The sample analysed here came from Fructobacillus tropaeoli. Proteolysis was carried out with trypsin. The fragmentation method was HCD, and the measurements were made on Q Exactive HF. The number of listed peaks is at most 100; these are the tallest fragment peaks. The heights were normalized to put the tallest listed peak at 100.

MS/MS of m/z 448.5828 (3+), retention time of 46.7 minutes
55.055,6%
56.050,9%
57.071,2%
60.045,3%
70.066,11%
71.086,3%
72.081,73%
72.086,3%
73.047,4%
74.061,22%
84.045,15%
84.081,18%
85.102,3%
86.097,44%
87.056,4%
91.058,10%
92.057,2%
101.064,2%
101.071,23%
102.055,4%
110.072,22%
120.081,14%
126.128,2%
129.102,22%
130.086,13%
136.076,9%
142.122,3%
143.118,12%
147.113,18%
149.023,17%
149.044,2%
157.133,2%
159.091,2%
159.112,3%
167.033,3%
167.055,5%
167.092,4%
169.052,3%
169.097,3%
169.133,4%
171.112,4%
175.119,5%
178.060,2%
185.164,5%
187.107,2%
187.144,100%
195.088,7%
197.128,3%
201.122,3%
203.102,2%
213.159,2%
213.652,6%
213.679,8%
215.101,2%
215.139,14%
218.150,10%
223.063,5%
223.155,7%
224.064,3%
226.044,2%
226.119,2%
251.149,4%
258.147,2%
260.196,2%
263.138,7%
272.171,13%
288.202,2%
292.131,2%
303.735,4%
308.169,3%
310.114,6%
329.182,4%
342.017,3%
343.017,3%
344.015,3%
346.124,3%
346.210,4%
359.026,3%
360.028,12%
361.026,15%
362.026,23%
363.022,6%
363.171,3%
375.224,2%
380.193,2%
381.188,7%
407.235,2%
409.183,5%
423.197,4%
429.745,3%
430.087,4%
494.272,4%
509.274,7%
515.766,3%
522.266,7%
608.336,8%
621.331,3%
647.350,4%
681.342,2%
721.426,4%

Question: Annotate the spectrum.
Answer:
147.113 → y1+
74.061 → y1++
218.150 → y2+
346.210 → y3+
509.274 → y4+
608.336 → y5+
721.426 → y6+
429.745 → y7++
515.766 → y9++
215.139 → b2+
129.102 → y1-H2O+
130.086 → y1-NH3+
201.122 → y2-NH3+
101.064 → y2-NH3++
329.182 → y3-NH3+
197.128 → b2-H2O+
187.144 → a2+
167.092 → internal GH-CO
185.164 → internal LV-CO
187.107 → internal VD-CO
195.088 → internal GH
213.159 → internal LV
215.101 → internal VD
223.155 → internal HL-CO
251.149 → internal HL
263.138 → internal VY
292.131 → internal YQ
308.169 → internal GHL
310.114 → internal DGH
409.183 → internal VDGH
423.197 → internal DGHL
72.081 → imm. V
84.045 → imm. Q-NH3
84.081 → imm. K-NH3
86.097 → imm. L/I
101.071 → imm. Q
110.072 → imm. H
136.076 → imm. Y

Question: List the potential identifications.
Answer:
#1 TLVDGHLVYQAK, probability 99%

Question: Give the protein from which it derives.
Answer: Dihydroorotase (pyrC, A0A3F3H9V9), residues 409 to 420.